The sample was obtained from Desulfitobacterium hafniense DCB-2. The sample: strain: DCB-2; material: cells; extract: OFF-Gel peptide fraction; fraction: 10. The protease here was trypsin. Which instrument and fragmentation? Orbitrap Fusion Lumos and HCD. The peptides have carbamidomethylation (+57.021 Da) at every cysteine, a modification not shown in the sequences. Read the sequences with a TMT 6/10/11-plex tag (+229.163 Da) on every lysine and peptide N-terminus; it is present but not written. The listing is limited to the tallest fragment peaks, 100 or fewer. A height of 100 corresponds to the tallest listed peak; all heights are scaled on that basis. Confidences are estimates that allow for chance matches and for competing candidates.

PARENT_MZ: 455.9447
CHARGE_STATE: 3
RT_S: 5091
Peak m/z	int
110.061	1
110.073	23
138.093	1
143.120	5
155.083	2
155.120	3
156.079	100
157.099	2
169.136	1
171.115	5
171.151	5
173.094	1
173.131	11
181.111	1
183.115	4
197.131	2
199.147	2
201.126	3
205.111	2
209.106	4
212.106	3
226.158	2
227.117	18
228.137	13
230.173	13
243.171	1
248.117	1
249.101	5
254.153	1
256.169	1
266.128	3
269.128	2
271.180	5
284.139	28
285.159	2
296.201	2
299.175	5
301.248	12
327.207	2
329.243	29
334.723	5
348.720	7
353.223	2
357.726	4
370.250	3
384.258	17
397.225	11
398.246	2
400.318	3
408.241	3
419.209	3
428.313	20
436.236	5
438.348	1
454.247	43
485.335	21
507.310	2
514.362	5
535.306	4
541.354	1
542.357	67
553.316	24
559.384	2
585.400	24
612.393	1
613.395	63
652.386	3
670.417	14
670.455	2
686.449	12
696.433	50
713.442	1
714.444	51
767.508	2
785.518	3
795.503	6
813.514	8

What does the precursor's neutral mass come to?
By the relation M = (m/z − 1.00728) × 3, M is 1364.812 Da.

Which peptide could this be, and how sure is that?
VVGGATVVGLGAH
P(correct): 99%

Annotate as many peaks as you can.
[(110.07, "imm(H)"), (143.12, "internal GL-CO"), (155.08, "internal AT-H2O"), (156.08, "y1"), (157.10, "internal VG"), (171.12, "internal GL"), (171.15, "internal VV-CO"), (173.09, "internal AT"), (173.13, "internal TV-CO"), (183.12, "internal TV-H2O"), (199.15, "internal VV"), (201.13, "internal TV"), (209.11, "y2-H2O"), (227.12, "y2"), (228.14, "internal GLG"), (230.17, "cleaved tag"), (256.17, "internal VVG"), (266.13, "y3-H2O"), (284.14, "y3"), (285.16, "internal VGGA"), (299.18, "internal GLGA"), (301.25, "a1"), (327.21, "internal VGLG"), (329.24, "b1"), (397.23, "y4"), (400.32, "a2"), (428.31, "b2"), (454.25, "y5"), (485.34, "b3"), (514.36, "a4"), (542.36, "b4"), (553.32, "y6"), (585.40, "a5"), (613.40, "b5"), (652.39, "y7"), (686.45, "a6"), (696.43, "b6-H2O"), (714.44, "b6"), (785.52, "a7"), (795.50, "b7-H2O"), (813.51, "b7")]

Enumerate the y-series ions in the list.
y1, y2, y3, y4, y5, y6 and y7.

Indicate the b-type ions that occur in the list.
b1, b2, b3, b4, b5, b6 and b7.